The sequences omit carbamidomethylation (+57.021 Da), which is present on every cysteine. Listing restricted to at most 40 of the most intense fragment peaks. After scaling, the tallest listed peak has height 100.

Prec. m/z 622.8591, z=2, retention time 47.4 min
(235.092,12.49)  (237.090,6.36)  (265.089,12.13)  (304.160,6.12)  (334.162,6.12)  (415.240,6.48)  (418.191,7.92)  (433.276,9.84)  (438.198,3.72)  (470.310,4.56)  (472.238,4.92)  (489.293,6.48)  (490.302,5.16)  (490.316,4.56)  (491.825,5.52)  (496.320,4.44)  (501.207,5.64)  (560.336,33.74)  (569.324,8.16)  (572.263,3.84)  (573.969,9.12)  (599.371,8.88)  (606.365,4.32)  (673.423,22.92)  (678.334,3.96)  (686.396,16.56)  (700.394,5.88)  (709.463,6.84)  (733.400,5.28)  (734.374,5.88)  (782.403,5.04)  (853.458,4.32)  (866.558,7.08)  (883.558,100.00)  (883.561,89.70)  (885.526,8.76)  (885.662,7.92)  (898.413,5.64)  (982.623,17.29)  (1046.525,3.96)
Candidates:
#1 MMVPLLATQLK, probable
Elemental formula: C56H101N13O14S2
Monoisotopic mass: 1243.7032 Da
Error: +0.3 ppm
Intensity explained: 40%
Cleavages seen: 4 of 10
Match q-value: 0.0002
Protein match: DUF945 domain-containing protein (BruAb1_0769, Q57DZ7)
Organism: Brucella abortus
Fragment annotation: 560.336 y(5), 673.423 y(6), 883.561 y(8), 982.623 y(9), 491.825 y(9)++, 433.276 y(8)-H2O++, 235.092 a(2), 334.162 a(3)

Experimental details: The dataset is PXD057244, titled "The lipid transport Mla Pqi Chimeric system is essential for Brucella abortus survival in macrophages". Sample: Brucella abortus. Sample details: material: cell lysate; extract: Strep-tag affinity pull-down of MpcA (MagStrep XT beads). Proteins were digested with trypsin. The measurements were made on timsTOF Pro.